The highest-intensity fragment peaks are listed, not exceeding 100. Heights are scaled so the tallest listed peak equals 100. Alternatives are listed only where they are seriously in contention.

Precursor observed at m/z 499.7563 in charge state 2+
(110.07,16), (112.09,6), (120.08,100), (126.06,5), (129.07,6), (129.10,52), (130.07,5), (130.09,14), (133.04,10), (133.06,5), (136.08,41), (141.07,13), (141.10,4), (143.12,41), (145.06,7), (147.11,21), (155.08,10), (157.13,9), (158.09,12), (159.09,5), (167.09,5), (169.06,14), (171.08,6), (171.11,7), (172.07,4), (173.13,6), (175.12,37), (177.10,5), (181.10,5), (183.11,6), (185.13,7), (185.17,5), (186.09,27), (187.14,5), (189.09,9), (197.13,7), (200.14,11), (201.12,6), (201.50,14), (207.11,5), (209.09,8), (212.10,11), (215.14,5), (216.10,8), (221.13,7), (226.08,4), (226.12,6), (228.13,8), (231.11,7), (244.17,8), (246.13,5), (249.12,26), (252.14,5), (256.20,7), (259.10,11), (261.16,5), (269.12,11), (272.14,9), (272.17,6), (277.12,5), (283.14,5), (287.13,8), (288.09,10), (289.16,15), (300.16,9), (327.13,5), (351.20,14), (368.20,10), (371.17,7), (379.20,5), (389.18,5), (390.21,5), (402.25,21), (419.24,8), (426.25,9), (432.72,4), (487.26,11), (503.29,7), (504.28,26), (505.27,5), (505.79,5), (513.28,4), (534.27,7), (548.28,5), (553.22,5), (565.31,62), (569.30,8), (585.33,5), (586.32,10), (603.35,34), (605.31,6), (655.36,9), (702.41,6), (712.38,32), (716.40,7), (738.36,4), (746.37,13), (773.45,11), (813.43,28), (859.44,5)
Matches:
* ANTFYLNR: high
Elemental formula: C45H67N13O13 | Calculated monoisotopic mass: 997.4981 Da | Cleavages seen: 6 of 7 | Source protein: Basement membrane-specific heparan sulfate proteoglycan core protein (GEV33_012193, A0A8J6HA11) | Residues: 1307-1314 | Neutral mass: 997.498 Da | Order taken from the database: A1-N2
Marked peaks: 175.12: y1, 289.16: y2, 402.25: y3, 565.31: y4, 712.38: y5, 813.43: y6, 186.09: b2, 287.13: b3, 272.14: y2-NH3, 548.28: y4-NH3, 169.06: b2-NH3, 269.12: b3-H2O, 158.09: a2, 112.09: immonium R-NH3, 120.08: immonium F, 136.08: immonium Y

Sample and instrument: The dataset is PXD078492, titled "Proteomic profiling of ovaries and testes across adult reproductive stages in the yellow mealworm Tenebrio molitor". Sample origin: Tenebrio molitor. The study profiles the proteomes of adult yellow mealworm gonads to follow reproductive ageing. Ovaries and testes were taken from one eclosion cohort at 1, 20 and 50 days after eclosion: newly emerged adults, peak oviposition and post-peak. Experimental condition: material: ovary; time: 1 days post-eclosion. Peptides were generated by digestion with trypsin. Mass spectrometer: Q Exactive HF. Fragmentation method: HCD.